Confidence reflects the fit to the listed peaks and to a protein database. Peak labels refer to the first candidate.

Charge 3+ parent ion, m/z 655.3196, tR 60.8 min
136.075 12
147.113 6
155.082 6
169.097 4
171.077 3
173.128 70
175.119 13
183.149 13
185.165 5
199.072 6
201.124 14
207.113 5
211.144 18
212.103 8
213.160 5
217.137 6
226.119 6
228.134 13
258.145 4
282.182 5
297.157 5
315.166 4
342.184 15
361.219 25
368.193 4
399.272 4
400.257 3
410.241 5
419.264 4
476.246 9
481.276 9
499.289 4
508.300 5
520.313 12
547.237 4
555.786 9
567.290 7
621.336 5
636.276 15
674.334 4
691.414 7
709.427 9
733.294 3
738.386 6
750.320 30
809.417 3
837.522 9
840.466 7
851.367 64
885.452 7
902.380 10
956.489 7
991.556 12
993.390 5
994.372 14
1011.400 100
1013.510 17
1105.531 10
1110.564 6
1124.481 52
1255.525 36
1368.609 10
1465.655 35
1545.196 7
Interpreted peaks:
  169.097 internal-AP
  173.128 a2+
  175.119 y1+
  183.149 internal-PL-CO
  201.124 b2+
  211.144 internal-PL
  228.134 internal-IGG
  258.145 b3+
  282.182 internal-IAP
  297.157 b4-H2O+
  315.166 b4+
  342.184 internal-PLM
  361.219 y3+
  410.241 b5-H2O+
  476.246 y4+
  481.276 b6-H2O+
  499.289 b6+
  636.276 y5+
  691.414 b8-H2O+
  709.427 b8+
  733.294 y6-NH3+
  750.320 y6+
  840.466 b9+
  851.367 y7+
  993.390 y8-H2O+
  994.372 y8-NH3+
  1011.400 y8+
  1124.481 y9+
  1255.525 y10+
  1368.609 y11+
  1465.655 y12+
Candidates:
- SIGGIAPLMIC[Carbamidomethyl]TNC[Carbamidomethyl]DSVR	high, 99%
Molecular formula: C80H138N24O27S3 | Calculated mass: 1962.9325 Da | Share of listed intensity explained: 73% | Cleavages seen: 14 of 17 | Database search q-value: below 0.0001 | From protein: Beta-galactosidase (lacZ, A0A0B7GXG2) | Residues: 578-595 | Measured neutral mass: 1962.937 Da | Order taken from the database: S1-I2, I5-A6, S16-V17
Apparently also in the isolation window: SLPGAFSMPLYK, 2+, precursor 655.85. Ions: y1+ 147.113, y4+ 520.313, y6+ 738.386, y7+ 885.452, y8+ 956.489, y9+ 1013.510, y10+ 1110.564

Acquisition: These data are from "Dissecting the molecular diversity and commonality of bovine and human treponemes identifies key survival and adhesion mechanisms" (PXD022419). Experimental condition: organism: Treponema phagedenis; material: cell pellet. The proteins had been digested by trypsin. Acquisition was done on Q Exactive.